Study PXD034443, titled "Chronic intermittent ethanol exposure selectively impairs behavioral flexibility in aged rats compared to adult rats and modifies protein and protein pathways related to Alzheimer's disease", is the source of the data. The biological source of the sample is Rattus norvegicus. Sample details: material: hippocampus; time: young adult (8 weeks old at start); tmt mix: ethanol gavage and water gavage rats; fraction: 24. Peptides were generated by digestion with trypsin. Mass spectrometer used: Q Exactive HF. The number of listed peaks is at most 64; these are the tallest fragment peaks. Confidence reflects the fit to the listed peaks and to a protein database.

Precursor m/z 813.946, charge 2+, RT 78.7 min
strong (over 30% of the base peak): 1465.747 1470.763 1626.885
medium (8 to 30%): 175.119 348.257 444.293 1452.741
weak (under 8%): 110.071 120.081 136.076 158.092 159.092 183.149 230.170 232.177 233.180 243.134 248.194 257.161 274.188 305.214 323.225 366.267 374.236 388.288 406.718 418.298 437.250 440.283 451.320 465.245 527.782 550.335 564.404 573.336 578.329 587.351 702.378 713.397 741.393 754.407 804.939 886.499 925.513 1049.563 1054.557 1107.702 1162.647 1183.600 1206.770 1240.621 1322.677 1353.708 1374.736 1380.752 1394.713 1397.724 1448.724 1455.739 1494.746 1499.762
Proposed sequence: [TMTpro]-C[Carbamidomethyl]LYALEEGIVR
P(correct): 0.99
Mods: a TMTpro tag on the N-terminus and carbamidomethylation on C1; Elemental formula: C66[13C]7H120N16[15N]2O21S; Backbone bonds with an ion: 9 of 10; Organism: Rattus norvegicus; Order taken from the database: A4-L5
Peaks accounted for: 136.076 is imm Y; 158.092 is y1-NH3+; 175.119 is y1+; 257.161 is y2-NH3+; 274.188 is y2+; 305.214 is tag ion; 437.250 is a1+; 444.293 is y4+; 465.245 is b1+; 550.335 is a2+; 573.336 is y5+; 578.329 is b2+; 702.378 is y6+; 713.397 is a3+; 741.393 is b3+; 804.939 is precursor-H2O++; 886.499 is y8+; 925.513 is b5+; 1049.563 is y9+; 1054.557 is b6+; 1162.647 is y10+; 1183.600 is b7+; 1240.621 is b8+; 1353.708 is b9+; 1626.885 is precursor+